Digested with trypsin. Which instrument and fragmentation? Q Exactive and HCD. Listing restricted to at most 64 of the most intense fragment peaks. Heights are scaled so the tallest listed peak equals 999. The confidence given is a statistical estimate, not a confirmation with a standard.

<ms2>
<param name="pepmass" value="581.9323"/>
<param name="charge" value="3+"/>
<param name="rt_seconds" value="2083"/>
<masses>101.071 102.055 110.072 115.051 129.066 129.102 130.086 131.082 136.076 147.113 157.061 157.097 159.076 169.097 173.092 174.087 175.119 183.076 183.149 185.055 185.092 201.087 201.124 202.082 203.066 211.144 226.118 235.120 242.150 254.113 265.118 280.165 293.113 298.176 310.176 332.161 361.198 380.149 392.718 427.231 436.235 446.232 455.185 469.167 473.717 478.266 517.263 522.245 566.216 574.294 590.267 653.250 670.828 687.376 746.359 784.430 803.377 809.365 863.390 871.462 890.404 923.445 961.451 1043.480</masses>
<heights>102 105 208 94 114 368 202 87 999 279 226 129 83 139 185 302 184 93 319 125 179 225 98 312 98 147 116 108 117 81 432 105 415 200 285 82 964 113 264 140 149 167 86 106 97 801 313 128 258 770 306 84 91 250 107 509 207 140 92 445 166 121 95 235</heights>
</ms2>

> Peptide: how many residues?
16 residues long.

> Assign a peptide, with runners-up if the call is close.
NSDSPLSPHTDDPAYK
P(correct): 99%

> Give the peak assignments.
147.113 y1+; 310.176 y2+; 478.266 y4+; 809.365 y7+; 473.717 y8++; 1043.480 y9+; 522.245 y9++; 670.828 y12++; 202.082 b2+; 129.102 y1-H2O+; 130.086 y1-NH3+; 185.055 b2-NH3+; 174.087 a2+; 280.165 internal SPL-H2O; 298.176 internal SPL; 332.161 internal PAY; 469.167 internal HTDD; 566.216 internal PHTDD; 110.072 H immonium; 136.076 Y immonium

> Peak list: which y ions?
y1, y2, y4, y7, y8, y9 and y12.

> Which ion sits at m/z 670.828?
The ion observed at m/z 670.828 is y12++. It represents the last 12 residues (PLSPHTDDPAYK), charge 2+.

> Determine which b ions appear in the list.
b2.

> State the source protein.
GEO08928p1 (Irbp18, Q9VTE8), residues 14 to 29.